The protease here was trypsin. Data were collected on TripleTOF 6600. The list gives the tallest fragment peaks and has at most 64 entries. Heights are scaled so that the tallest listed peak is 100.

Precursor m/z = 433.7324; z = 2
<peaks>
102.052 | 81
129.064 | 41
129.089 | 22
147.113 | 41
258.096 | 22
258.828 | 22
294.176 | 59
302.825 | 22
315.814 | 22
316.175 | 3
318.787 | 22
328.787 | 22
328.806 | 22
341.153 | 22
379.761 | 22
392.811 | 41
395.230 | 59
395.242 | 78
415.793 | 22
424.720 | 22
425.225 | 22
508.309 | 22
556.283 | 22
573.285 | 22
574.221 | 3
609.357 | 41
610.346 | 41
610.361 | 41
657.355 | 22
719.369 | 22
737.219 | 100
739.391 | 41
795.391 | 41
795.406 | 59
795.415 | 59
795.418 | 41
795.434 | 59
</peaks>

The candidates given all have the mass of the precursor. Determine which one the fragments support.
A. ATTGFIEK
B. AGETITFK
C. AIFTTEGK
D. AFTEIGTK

Option B.

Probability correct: 90%
Fragment annotation:
y1+ 147.113
y2+ 294.176
y3+ 395.230
y4+ 508.309
y5+ 609.357
y7+ 795.418
b2+ 129.064
b6+ 573.285
precursor-H2O++ 424.720
precursor-NH3++ 425.225
imm E 102.052